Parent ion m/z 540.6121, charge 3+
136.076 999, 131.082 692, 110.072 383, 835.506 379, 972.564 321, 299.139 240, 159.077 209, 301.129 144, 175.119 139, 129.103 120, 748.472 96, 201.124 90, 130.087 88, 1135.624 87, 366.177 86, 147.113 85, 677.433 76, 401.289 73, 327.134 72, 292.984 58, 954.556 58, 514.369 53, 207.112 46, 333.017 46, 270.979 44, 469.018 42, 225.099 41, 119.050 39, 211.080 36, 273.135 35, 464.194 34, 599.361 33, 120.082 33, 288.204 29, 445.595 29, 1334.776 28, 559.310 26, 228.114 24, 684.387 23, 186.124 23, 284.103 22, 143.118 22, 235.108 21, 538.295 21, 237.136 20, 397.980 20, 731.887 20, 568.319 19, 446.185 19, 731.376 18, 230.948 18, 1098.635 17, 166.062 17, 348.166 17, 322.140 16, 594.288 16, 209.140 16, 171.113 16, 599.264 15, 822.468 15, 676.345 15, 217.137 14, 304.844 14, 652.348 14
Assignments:
| m/z | ion |
|---|---|
| 175.119 | y(1) +R |
| 288.204 | y(2) +I |
| 401.289 | y(3) +L |
| 514.369 | y(4) +L |
| 677.433 | y(5) +Y |
| 748.472 | y(6) +A |
| 835.506 | y(7) +S |
| 972.564 | y(8) +H |
| 1135.624 | y(9) +Y |
| 568.319 | y(9)²⁺ |
| 731.376 | y(11)²⁺ +YY |
| 159.077 | b(2) +SA |
| 322.140 | b(3) +Y |
| 954.556 | y(8)-H2O |
| 559.310 | y(9)-H2O²⁺ |
| 131.082 | a(2) |
| 207.112 | internal AY-CO |
| 225.099 | internal HS |
| 235.108 | internal AY |
| 273.135 | internal YH-CO |
| 299.139 | internal YY-CO |
| 301.129 | internal YH |
| 327.134 | internal YY |
| 464.194 | internal YYH |
| 110.072 | imm(H) |
| 136.076 | imm(Y) |
Peptide call: SAYYYHSAYLLIR
Conf.: near certain
Competing matches: n/a
Modifications: none
Error: +0.1 ppm
Cleavages seen: 11 of 12
Source protein: Regulatory protein RapG (rapG, O32294)
Location: 244-256
Protein's organism: Bacillus subtilis
Residues whose order the peaks leave open: S1-A2

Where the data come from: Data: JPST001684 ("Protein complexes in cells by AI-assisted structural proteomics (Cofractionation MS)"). The sample was sourced from Bacillus subtilis subsp. subtilis str. 168. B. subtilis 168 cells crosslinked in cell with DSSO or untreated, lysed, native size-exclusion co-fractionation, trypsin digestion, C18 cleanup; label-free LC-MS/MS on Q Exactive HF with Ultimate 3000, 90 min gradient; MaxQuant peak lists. Sample conditions: strain: 168. Peptides were produced with trypsin as the protease.